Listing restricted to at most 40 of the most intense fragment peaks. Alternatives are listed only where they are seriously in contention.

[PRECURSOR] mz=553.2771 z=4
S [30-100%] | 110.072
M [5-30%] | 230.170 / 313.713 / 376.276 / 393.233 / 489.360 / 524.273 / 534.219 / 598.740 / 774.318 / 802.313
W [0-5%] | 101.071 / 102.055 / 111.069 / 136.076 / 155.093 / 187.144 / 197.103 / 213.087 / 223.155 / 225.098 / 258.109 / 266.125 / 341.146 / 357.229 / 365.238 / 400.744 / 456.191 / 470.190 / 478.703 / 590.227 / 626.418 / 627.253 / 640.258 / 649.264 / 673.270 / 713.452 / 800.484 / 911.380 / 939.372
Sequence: [TMT6plex]-YMC[Methylthio]EHQETISSHLK[TMT6plex] (prob. 0.99)
Modified residues: a TMT 6/10/11-plex tag on the N-terminus, methylthio (MMTS) blocking on C3 and a TMT 6/10/11-plex tag on K14
Elemental formula: C89[13C]8H154N22[15N]2O28S3
Share of listed intensity explained: 93%
Bonds covered: 13 of 13
Precursor neutral mass: 2209.079 Da
Fragment annotation: immonium Q 101.071, immonium E 102.055, immonium H 110.072, immonium Y 136.076, int. SH-CO 197.103, int. SH 225.098, cleaved tag 230.170, int. QE 258.109, int. HQ 266.125, y3^2+ 313.713, y4^2+ 357.229, a1 365.238, y1 376.276, b1 393.233, y5^2+ 400.744, b5^2+ 470.190, y2 489.360, b2 524.273, b6^2+ 534.219, b7-NH3^2+ 590.227, b7^2+ 598.740, y3 626.418, b8-H2O^2+ 640.258, b8^2+ 649.264, b3 673.270, y4 713.452, a4 774.318, y5 800.484, b4 802.313, a5 911.380, b5 939.372

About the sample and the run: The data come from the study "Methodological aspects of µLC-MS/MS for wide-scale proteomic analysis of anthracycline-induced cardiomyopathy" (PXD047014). The sample analysed here came from Oryctolagus cuniculus. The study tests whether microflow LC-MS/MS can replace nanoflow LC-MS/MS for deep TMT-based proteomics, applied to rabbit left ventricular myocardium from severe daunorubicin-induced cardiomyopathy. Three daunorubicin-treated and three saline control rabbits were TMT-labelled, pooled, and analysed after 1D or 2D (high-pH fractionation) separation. Sample conditions: strain: New Zealand White; material: left ventricular myocardium; tmt channels: daunorubicin-treated and saline control, 3 animals each. Proteolytic enzyme: trypsin. Spectra from Q Exactive, fragmentation method HCD.